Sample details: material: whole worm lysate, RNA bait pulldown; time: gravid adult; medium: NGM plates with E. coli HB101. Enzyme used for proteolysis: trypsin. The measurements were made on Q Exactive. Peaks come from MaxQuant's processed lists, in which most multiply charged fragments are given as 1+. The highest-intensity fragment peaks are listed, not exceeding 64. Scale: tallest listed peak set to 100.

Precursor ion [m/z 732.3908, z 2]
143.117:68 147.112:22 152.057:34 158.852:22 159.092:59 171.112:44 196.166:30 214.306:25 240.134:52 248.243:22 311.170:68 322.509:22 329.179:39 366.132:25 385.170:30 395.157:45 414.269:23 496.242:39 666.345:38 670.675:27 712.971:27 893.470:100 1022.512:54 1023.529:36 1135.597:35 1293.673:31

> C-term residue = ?
Residue: lysine (K).

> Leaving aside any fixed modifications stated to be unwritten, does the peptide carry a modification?
None to report.

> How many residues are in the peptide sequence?
A total of 14 residues.

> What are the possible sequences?
1) GLSALENLGLFSDK (confidence 99%)

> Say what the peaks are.
893.47 is y8, 311.17 is b4-H2O, 143.12 is a2, 1022.51 is y9, 240.13 is b3-H2O, 171.11 is b2, 496.24 is y4, 329.18 is b4, 666.35 is y6, 1135.60 is y10, 1293.67 is y12, 147.11 is y1

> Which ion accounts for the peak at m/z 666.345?
m/z 666.345 is due to y6, that is, the last 6 residues (GLFSDK), charge 1+.

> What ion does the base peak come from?
The peak at m/z 893.470 belongs to y8, i.e. the last 8 residues (NLGLFSDK), charge 1+.

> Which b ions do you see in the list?
b2 and b4.

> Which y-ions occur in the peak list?
y1, y4, y6, y8, y9, y10 and y12.